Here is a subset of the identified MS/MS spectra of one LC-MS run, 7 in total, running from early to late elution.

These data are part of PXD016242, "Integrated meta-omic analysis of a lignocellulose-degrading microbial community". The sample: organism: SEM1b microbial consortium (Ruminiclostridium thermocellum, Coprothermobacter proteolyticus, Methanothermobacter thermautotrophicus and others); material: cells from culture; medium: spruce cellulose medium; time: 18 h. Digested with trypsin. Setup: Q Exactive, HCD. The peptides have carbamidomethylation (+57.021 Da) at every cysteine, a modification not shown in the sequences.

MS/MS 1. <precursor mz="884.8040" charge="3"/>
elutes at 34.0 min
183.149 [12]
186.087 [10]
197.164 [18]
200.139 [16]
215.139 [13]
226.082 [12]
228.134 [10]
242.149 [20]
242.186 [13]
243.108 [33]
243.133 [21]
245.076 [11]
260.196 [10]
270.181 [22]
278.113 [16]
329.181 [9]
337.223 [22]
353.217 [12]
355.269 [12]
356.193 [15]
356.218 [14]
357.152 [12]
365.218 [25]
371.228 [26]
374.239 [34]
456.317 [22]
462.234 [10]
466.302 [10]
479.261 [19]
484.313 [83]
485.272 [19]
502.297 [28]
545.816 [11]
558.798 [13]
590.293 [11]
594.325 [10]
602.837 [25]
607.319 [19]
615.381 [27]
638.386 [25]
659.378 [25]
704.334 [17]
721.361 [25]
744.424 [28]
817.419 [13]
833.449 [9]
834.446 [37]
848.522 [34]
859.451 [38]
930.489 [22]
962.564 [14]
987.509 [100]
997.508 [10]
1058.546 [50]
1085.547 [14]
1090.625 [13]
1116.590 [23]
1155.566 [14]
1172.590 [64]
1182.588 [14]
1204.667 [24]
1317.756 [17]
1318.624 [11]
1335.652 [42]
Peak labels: 987.509 (y9), 484.313 (b4), 1172.590 (y11), 1058.546 (y10), 1335.652 (y12), 859.451 (y7), 374.239 (y3), 848.522 (b8), 243.108 (int(NQ)), 502.297 (y4), 744.424 (y6), 615.381 (y5), 371.228 (b3), 365.218 (int(LPGP)), 659.378 (b12++), 638.386 (b6), 602.837 (b11++), 1204.667 (b11), 456.317 (a4), 930.489 (y8), 243.133 (int(LE)), 242.149 (int(LQ)), 479.261 (int(PGPIN)), 607.319 (int(PGPINQ)), 485.272 (y4-NH3), 1317.756 (b12), 200.139 (int(IN-CO)), 278.113 (int(YN)), 356.193 (int(INQ)), 356.218 (int(LEL)), 1155.566 (y11-NH3), 962.564 (b9), 1090.625 (b10), 242.186 (b2), 215.139 (int(LE-CO)), 353.217 (b3-H2O), 357.152 (int(NQN)), 1318.624 (y12-NH3), 545.816 (b10++), 245.076 (int(DE)), 186.087 (int(NA)), 466.302 (b4-H2O), 462.234 (int(LYNA)), 594.325 (b11-NH3++), 260.196 (y2), 228.134 (int(IN)), 833.449 (b15++)
Candidate peptides:
- KLELPGPINQNLYNAGADELQNIK, probability 0.99
Formula: C117H190N32O38
Protein match: Glutamine synthetase (Cthe_0202, A3DBW4)
Neutral mass: 2651.390 Da
Residues whose order the peaks leave open: K1-L2, P5-G6, P7-I8, I23-K24

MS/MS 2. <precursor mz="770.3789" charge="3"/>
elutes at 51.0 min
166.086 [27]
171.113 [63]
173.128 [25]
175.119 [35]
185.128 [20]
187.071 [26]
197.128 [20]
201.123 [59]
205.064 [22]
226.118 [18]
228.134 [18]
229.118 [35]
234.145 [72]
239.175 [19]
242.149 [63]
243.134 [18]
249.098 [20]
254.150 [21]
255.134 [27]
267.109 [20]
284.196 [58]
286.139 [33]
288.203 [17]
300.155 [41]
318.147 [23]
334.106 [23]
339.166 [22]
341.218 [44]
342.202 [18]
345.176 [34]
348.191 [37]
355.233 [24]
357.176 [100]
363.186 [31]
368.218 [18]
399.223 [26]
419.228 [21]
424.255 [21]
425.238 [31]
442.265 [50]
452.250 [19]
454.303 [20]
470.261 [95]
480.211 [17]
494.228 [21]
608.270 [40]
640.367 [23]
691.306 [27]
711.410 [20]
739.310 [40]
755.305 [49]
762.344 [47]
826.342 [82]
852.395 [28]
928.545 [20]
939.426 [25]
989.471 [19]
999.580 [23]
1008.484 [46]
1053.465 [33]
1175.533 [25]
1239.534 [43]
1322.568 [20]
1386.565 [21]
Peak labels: 357.176 (b4), 470.261 (b5), 826.342 (y7), 234.145 (y2), 242.149 (int(GLA)), 284.196 (int(IGL)), 442.265 (a5), 755.305 (y6), 762.344 (y7-CH4SO), 341.218 (int(GLIG)), 1239.534 (y11), 300.155 (b3), 608.270 (y5), 345.176 (y3-H2O), 286.139 (int(DIG)), 1053.465 (y9), 363.186 (y3), 691.306 (y6-CH4SO), 399.223 (int(DIGL)), 187.071 (b2), 939.426 (y8), 1175.533 (y11-CH4SO), 355.233 (int(IGLA)), 334.106 (int(M(ox)GE)), 640.367 (b7), 318.147 (int(AVM(ox))), 339.166 (b4-H2O), 1386.565 (y12), 494.228 (y4), 1322.568 (y12-CH4SO), 989.471 (y9-CH4SO), 452.250 (b5-H2O)
Candidate peptides:
- ADIGLIGLAVM(ox)GENLAM(ox)NMESK, probability 0.99
Formula: C96H165N25O34S3
Protein match: 6-phosphogluconate dehydrogenase, decarboxylating (gnd, L7VV64)
Neutral mass: 2308.115 Da
Residues whose order the peaks leave open: A1-D2, I6-G7, L8-V10, G12-E13, S21-K22

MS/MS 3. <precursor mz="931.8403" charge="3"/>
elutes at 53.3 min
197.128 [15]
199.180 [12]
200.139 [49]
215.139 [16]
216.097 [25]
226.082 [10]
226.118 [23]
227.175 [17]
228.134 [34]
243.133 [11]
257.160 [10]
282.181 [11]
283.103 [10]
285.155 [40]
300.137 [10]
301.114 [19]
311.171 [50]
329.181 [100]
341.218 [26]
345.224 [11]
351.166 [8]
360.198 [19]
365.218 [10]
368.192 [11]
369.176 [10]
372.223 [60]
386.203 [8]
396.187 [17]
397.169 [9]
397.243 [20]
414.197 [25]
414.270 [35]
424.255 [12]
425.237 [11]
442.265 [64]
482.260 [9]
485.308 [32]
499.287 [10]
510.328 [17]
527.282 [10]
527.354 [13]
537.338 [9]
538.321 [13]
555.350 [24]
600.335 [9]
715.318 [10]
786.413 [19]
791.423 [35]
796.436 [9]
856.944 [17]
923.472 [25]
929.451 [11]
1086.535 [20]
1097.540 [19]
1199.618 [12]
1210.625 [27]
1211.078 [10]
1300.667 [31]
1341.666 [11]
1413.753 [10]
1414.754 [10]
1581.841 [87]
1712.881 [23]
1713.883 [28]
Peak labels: 329.181 (b3), 1581.841 (y13), 442.265 (b4), 372.223 (y3), 311.171 (b3-H2O), 200.139 (int(NL-CO)), 285.155 (int(NGI)), 414.270 (a4), 791.423 (y13++), 228.134 (int(NL)), 485.308 (y4), 1300.667 (y10), 1713.883 (y14 isotope), 341.218 (int(NLL)), 414.197 (int(LENG)), 216.097 (int(TN)), 923.472 (y7), 555.350 (b5), 1712.881 (y14), 226.118 (int(PQ)), 1086.535 (y8), 301.114 (int(ENG)), 786.413 (y6), 227.175 (int(LL)), 856.944 (y14++), 215.139 (b2), 197.128 (b2-H2O), 538.321 (b5-NH3), 527.354 (a5), 1199.618 (y9), 424.255 (b4-H2O), 199.180 (int(LL-CO)), 282.181 (int(PAI)), 243.133 (int(LE)), 425.237 (b4-NH3), 1414.754 (y11 isotope), 257.160 (y2-H2O), 300.137 (int(MPA)), 283.103 (int(ENG-H2O)), 1413.753 (y11), 600.335 (y5), 537.338 (b5-H2O)
Candidate peptides:
- LTNLLLENGIMPAITLYHWDLPQK, probability 0.99
Formula: C130H205N31O35S
Protein match: Beta-glucosidase A (bglA, P26208)
Neutral mass: 2792.499 Da
Residues whose order the peaks leave open: L1-T2, L6-I10, P12-A13, P22-K24

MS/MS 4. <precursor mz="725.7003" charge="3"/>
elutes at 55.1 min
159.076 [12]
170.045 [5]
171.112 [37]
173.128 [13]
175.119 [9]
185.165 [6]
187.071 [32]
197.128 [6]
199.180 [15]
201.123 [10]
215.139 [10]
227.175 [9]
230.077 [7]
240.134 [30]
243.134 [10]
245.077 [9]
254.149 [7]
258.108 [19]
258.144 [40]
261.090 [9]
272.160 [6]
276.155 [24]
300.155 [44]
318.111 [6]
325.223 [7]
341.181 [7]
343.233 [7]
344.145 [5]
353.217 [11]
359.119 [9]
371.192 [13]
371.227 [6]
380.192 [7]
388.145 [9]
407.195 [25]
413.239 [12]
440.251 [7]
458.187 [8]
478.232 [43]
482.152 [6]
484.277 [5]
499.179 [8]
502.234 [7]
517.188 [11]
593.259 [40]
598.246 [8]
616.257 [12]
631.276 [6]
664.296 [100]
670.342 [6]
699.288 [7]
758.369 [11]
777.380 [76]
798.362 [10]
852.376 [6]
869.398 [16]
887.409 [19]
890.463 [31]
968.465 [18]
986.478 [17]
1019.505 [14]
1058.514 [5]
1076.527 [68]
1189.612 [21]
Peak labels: 664.296 (y6), 777.380 (y7), 1076.527 (y10), 300.155 (int(IGE)), 478.232 (y4), 258.144 (b3), 593.259 (y5), 171.112 (b2), 187.071 (int(GE)), 890.463 (y8), 240.134 (b3-H2O), 407.195 (y3), 276.155 (y2), 1189.612 (y11), 887.409 (b9), 258.108 (int(ADA)), 968.465 (b10-H2O), 986.478 (b10), 869.398 (b9-H2O), 199.180 (int(LI-CO)), 1019.505 (y9), 173.128 (int(SI-CO)), 371.192 (int(IADA)), 159.076 (int(AS)), 413.239 (int(IGEL)), 353.217 (b4-H2O), 758.369 (b8), 201.123 (int(SI)), 243.134 (int(EL)), 215.139 (int(EL-CO)), 245.077 (int(DE)), 388.145 (int(SAND)), 261.090 (int(ME)), 227.175 (int(LI)), 359.119 (int(NDE)), 458.187 (int(NDEV)), 254.149 (int(ASI-H2O)), 440.251 (b5-H2O), 380.192 (y7-H2O++), 343.233 (a4), 230.077 (int(ND)), 272.160 (int(ASI)), 318.111 (int(DAM)), 371.227 (b4), 1058.514 (y10-H2O), 344.145 (int(DEV))
Candidate peptides:
- VASISANDEVIGELIADAMEK, probability 0.99
Formula: C92H155N23O35S
Protein match: Chaperonin GroEL (groEL, P48212)
Neutral mass: 2174.079 Da
Residues whose order the peaks leave open: V1-A2, S5-D8, E20-K21

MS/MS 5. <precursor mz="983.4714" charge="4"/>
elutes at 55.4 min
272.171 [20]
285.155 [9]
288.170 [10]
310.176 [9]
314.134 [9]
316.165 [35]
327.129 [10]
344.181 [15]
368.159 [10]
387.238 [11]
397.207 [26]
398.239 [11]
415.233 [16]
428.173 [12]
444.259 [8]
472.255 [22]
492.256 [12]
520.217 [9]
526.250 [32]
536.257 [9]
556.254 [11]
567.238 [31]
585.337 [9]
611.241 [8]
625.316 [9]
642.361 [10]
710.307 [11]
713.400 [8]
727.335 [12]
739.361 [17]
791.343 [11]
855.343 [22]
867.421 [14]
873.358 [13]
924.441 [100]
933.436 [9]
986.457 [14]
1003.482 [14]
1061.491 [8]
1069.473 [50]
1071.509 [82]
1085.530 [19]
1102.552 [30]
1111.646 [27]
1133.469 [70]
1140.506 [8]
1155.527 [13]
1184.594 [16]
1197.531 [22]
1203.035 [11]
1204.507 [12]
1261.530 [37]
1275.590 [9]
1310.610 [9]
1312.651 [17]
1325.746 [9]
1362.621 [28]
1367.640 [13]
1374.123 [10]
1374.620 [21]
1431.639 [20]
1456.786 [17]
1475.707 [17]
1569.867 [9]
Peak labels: 924.441 (y8), 1071.509 (y9), 526.250 (y4), 397.207 (y3), 1374.620 (b24++ isotope), 739.361 (y6), 1312.651 (y12), 1184.594 (y10), 344.181 (b3), 867.421 (y7), 727.335 (b19+++), 368.159 (int(YFG)), 1374.123 (b24++), 310.176 (y2), 536.257 (y9++), 625.316 (y5), 314.134 (int(TPD))
Candidate peptides:
- IETPDTSAEEDKKVQEFMTEYFGALFGQNVESYK, probability 0.90
Formula: C175H260N40O61S
Protein match: Lipoprotein (Cthe_1098, A3DEF1)
Neutral mass: 3929.856 Da
Residues whose order the peaks leave open: I1-T3, P4-T19, E20-F22, G23-A24, Y33-K34

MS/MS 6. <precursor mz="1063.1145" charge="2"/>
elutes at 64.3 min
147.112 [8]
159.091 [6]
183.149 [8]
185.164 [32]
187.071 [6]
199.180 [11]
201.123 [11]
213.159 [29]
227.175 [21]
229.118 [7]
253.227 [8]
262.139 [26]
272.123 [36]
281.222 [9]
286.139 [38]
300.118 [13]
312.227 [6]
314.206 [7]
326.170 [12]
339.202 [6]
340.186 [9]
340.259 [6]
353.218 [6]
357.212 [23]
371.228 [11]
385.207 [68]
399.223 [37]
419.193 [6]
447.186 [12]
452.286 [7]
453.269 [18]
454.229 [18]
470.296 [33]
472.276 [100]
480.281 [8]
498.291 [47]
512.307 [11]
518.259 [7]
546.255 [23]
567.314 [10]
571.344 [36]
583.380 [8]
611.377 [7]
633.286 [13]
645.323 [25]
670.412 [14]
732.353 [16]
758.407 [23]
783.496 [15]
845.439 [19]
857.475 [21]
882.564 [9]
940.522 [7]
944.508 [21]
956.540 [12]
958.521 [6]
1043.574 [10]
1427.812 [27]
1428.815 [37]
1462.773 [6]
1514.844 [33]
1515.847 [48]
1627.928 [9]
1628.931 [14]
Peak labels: 472.276 (y4), 385.207 (b4), 1515.847 (y14 isotope), 498.291 (b5), 286.139 (int(GDL)), 399.223 (int(GDLI)), 1428.815 (y13 isotope), 272.123 (int(VGD)), 571.344 (y5), 470.296 (a5), 1514.844 (y14), 185.164 (a2), 213.159 (b2), 1427.812 (y13), 262.139 (y2), 645.323 (int(PSDFVV)), 546.255 (int(PSDFV)), 357.212 (y3-H2O), 227.175 (int(LI)), 783.496 (y7), 670.412 (y6), 1628.931 (y15 isotope), 300.118 (int(PSD)), 326.170 (int(PID)), 447.186 (int(PSDF)), 199.180 (int(LI-CO)), 201.123 (int(IS)), 882.564 (y8), 1627.928 (y15), 480.281 (b5-H2O), 147.112 (y1), 583.380 (a6), 229.118 (int(DL)), 611.377 (b6), 314.206 (int(LIS)), 312.227 (int(VVL))
Candidate peptides:
- IVGDLISPSDFVVLVVPIDK, probability 0.99
Formula: C100H165N21O29
Protein match: Small GTP-binding protein (Cthe_0042, A3DBF4)
Neutral mass: 2124.214 Da
Residues whose order the peaks leave open: I1-V2, G3-D4, P8-V12, P17-I18

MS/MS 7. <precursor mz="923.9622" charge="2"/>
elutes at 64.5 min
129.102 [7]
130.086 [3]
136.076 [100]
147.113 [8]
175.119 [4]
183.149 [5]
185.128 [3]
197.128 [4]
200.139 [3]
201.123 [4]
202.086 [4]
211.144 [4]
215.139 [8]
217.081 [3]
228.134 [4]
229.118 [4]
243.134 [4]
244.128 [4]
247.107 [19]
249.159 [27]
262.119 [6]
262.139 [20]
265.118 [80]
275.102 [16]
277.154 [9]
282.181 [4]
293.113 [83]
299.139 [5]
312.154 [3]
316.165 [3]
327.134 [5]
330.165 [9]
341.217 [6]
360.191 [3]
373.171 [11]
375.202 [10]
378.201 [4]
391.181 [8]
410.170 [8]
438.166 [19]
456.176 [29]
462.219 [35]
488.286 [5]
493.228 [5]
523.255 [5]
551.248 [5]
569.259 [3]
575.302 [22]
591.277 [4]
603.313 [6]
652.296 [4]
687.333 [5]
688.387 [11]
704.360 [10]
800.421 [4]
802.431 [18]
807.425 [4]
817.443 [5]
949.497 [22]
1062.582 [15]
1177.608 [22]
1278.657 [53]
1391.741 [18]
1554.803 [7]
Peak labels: 136.076 (imm Y), 293.113 (b2), 265.118 (a2), 1278.657 (y11), 462.219 (y4), 456.176 (b3), 249.159 (int(YI-CO)), 949.497 (y8), 575.302 (y5), 1177.608 (y10), 262.139 (y2), 438.166 (b3-H2O), 1391.741 (y12), 802.431 (y7), 275.102 (b2-H2O), 1062.582 (y9), 688.387 (y6), 373.171 (y3-H2O), 375.202 (int(LFN)), 277.154 (int(YI)), 330.165 (int(ITD)), 215.139 (int(IT)), 391.181 (y3), 147.113 (y1), 129.102 (y1-H2O), 1554.803 (y13), 262.119 (int(FN)), 341.217 (int(NLL)), 327.134 (int(YY)), 299.139 (int(YY-CO)), 551.248 (b4-H2O), 488.286 (int(LFNL)), 493.228 (int(YITD)), 201.123 (int(DL-CO)), 228.134 (int(NL)), 197.128 (int(IT-H2O)), 229.118 (int(DL)), 652.296 (b5-H2O), 378.201 (int(YIT)), 244.128 (y2-H2O), 312.154 (int(ITD-H2O)), 185.128 (int(LA)), 217.081 (int(TD)), 130.086 (y1-NH3), 200.139 (int(NL-CO)), 569.259 (b4), 360.191 (int(YIT-H2O))
Candidate peptides:
- EYYITDLFNLLAEDK, probability 0.99
Formula: C86H127N17O28
Protein match: Bifunctional protein GlmU (glmU, B5Y8K8)
Neutral mass: 1845.910 Da
Residues whose order the peaks leave open: E1-Y2